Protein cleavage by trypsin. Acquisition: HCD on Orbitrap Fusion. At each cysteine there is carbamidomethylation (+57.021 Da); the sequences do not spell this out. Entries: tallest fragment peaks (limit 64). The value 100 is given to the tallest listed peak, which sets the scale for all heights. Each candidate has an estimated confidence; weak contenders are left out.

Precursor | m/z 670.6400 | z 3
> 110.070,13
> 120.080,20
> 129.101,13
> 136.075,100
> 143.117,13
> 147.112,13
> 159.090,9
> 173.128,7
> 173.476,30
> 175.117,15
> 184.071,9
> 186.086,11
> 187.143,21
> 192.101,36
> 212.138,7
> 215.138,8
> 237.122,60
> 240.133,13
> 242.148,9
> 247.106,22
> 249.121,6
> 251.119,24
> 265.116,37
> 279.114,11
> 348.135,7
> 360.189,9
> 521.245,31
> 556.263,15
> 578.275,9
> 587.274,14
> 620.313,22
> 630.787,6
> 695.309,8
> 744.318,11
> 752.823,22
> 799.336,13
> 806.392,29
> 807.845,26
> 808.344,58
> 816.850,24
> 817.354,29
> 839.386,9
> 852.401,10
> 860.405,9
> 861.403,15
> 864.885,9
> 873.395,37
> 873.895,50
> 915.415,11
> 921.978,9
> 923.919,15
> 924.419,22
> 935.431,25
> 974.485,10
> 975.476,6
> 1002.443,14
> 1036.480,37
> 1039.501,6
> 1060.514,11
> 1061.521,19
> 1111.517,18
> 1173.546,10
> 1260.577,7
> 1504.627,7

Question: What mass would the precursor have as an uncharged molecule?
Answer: 2008.898 Da, which is the difference m/z − 1.00728 multiplied by 3.

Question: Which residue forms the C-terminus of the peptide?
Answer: Arginine (R).

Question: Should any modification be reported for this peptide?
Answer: Negative.

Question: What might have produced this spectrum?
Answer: YTIQDESHTEWVSCVR - almost certain, 99%

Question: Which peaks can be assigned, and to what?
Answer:
175.117 → y1
521.245 → y4
620.313 → y5
806.392 → y6
935.431 → y7
1036.480 → y8
1173.546 → y9
587.274 → y9++
1260.577 → y10
630.787 → y10++
695.309 → y11++
1504.627 → y12
752.823 → y12++
816.850 → y13++
873.395 → y14++
923.919 → y15++
265.116 → b2
807.845 → y13-H2O++
808.344 → y13-NH3++
864.885 → y14-NH3++
247.106 → b2-H2O
360.189 → b3-H2O
237.122 → a2
187.143 → int. TI-CO
215.138 → int. TI
242.148 → int. IQ
110.070 → H immonium
136.075 → Y immonium
159.090 → W immonium
817.354 → y13++ isotope
873.895 → y14++ isotope
924.419 → y15++ isotope

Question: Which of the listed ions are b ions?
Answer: b2.

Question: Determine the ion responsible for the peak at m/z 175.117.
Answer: At m/z 175.117: y1, corresponding to the last residue (R), charge 1+.

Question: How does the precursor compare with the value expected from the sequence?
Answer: Theoretical m/z = 670.6389, thus error = +1.6 ppm.